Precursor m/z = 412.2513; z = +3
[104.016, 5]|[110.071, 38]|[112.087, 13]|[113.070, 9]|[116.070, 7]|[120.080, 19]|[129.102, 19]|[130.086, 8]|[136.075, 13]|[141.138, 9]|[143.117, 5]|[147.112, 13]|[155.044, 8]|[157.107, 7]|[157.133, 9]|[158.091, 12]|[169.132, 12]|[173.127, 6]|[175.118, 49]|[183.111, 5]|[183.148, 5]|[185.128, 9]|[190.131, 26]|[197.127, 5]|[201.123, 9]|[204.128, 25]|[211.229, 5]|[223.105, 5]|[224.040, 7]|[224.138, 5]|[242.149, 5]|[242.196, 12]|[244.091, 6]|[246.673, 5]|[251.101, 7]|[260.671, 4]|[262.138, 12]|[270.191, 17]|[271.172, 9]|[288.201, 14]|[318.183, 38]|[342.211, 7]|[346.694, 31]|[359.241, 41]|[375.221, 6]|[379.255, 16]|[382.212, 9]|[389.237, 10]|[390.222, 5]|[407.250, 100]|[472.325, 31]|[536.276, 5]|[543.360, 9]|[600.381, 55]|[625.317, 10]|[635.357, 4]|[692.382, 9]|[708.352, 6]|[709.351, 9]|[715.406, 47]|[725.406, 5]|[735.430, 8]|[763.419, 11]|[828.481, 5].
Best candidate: RIHLDGALALR
Confidence: secure, 99%
Modified residues: none
Calculated mass: 1233.7306 Da
Precursor mass error: +1.2 ppm
Backbone bonds with an ion: 9 of 10
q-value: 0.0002
Order not fixed by the main ion series: R1-I2
Ions assigned: 175.118: y1; 288.201: y2; 359.241: y3; 472.325: y4; 543.360: y5; 600.381: y6; 715.406: y7; 828.481: y8; 270.191: b2; 407.250: b3; 204.128: b3 2+; 260.671: b4 2+; 635.357: b5; 318.183: b5 2+; 692.382: b6; 346.694: b6 2+; 763.419: b7; 382.212: b7 2+; 157.107: y1-H2O; 158.091: y1-NH3; 271.172: y2-NH3; 342.211: y3-NH3; 389.237: b3-H2O; 390.222: b3-NH3; 242.196: a2; 379.255: a3; 157.133: AL-CO internal; 185.128: AL internal; 242.149: GAL internal; 244.091: DGA internal; 110.071: immonium H; 112.087: immonium R-NH3

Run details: Protein digestion was performed with trypsin. Source instrument: Q Exactive HF.